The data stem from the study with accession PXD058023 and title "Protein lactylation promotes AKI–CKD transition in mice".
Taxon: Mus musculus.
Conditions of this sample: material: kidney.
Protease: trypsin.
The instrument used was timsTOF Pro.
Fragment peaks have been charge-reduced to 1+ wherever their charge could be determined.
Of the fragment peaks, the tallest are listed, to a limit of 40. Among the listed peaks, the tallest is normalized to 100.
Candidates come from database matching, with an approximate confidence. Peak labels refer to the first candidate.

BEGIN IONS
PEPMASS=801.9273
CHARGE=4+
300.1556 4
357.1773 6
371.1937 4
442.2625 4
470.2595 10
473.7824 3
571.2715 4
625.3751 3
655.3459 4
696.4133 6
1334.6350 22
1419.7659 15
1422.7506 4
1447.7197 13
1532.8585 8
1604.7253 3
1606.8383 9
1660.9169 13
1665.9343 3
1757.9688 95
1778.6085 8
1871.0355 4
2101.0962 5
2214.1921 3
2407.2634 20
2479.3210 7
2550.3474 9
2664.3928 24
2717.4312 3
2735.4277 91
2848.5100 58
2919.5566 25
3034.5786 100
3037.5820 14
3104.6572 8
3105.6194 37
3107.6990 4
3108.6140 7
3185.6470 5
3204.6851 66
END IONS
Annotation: 300.1556 (internal-DAL) | 357.1773 (b4+) | 371.1937 (internal-ADAL) | 470.2595 (b5+) | 473.7824 (y7++) | 625.3751 (y4+) | 655.3459 (b7+) | 696.4133 (y5+) | 1334.6350 (b14+) | 1419.7659 (y12+) | 1447.7197 (b15+) | 1532.8585 (y13+) | 1660.9169 (y15+) | 1757.9688 (y16+) | 2101.0962 (y19+) | 2214.1921 (y20+) | 2479.3210 (y23+) | 2550.3474 (y24+) | 2664.3928 (y25+) | 2717.4312 (y26-H2O+) | 2735.4277 (y26+) | 2848.5100 (y27+) | 2919.5566 (y28+) | 3034.5786 (y29+) | 3105.6194 (y30+) | 3204.6851 (p+)
Suggested sequence: VADALANAAGHLDDLPGALSALSDLHAHK[Lactyl]LR
Confidence in the match: 0.85
Next best: another sequence or form (confidence 0.15)
Theoretical neutral mass: 3203.6687 Da
Mass error: +3.5 ppm
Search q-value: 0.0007
Residues whose order the peaks leave open: A9-H11, G17-A18, S20-D24, L25-H26, H28-R31